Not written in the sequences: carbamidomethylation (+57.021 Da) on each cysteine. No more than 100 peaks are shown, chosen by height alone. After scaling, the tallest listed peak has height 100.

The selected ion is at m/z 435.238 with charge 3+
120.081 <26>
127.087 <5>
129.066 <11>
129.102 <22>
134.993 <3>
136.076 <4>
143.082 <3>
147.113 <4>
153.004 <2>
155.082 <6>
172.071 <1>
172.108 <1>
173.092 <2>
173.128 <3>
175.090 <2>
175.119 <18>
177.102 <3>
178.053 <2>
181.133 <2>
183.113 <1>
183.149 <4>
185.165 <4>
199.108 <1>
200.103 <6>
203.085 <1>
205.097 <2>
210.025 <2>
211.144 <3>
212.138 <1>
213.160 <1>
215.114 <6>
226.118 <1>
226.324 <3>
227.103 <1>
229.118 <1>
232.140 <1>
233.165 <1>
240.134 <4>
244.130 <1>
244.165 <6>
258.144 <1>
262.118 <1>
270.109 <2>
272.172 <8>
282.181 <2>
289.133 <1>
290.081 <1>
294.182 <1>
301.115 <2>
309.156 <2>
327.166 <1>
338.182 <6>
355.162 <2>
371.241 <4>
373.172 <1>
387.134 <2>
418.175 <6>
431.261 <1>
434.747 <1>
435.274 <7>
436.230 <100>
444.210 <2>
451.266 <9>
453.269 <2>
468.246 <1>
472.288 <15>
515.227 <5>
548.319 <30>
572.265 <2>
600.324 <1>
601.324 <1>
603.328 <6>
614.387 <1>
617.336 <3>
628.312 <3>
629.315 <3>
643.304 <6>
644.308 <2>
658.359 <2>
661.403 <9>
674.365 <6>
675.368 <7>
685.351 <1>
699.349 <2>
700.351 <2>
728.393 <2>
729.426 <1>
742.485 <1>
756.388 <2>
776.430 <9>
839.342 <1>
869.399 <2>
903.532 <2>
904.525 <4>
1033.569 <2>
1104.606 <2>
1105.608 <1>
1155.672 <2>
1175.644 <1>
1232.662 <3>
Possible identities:
1. AGAAEKDLPLYR	99%
Elemental formula: C58H94N16O18 | Monoisotopic mass: 1302.6932 Da | Share of listed intensity explained: 28% | Cleavages seen: 11 of 11 | Protein: Gamma-enolase (Eno2, P07323) | Protein positions: 121-132 | Taxon: Rattus norvegicus | Measured neutral mass: 1302.692 Da | Residues the ladder does not order: none
Peak labels:
| m/z | ion |
|---|---|
| 175.119 | y1 |
| 338.182 | y2 |
| 451.266 | y3 |
| 548.319 | y4 |
| 661.403 | y5 |
| 776.430 | y6 |
| 904.525 | y7 |
| 1033.569 | y8 |
| 1104.606 | y9 |
| 1175.644 | y10 |
| 1232.662 | y11 |
| 129.066 | b2 |
| 200.103 | b3 |
| 643.304 | b7 |
| 756.388 | b8 |
| 172.108 | a3 |
| 728.393 | a8 |
| 355.162 | int(EKD-H2O) |
| 373.172 | int(EKD) |
| 444.210 | int(AEKD) |
| 136.076 | immonium Y |
| 644.308 | b7 M+1 |
| 1105.608 | y9 M+1 |
Looks chimeric with: KCEPIAMTVPR [z=3] - y2 272.172, b2 289.133, y3 371.241, b3 418.175, y4 472.288, b4 515.227, y5 603.328, b5 628.312, y6 674.365, b6 699.349

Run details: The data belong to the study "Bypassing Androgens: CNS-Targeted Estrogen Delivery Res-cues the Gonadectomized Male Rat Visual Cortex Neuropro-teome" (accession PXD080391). organism=Rattus norvegicus. Experimental condition: strain: Brown Norway; material: visual cortex. Digest: trypsin. Instrument of acquisition: Orbitrap Exploris 480.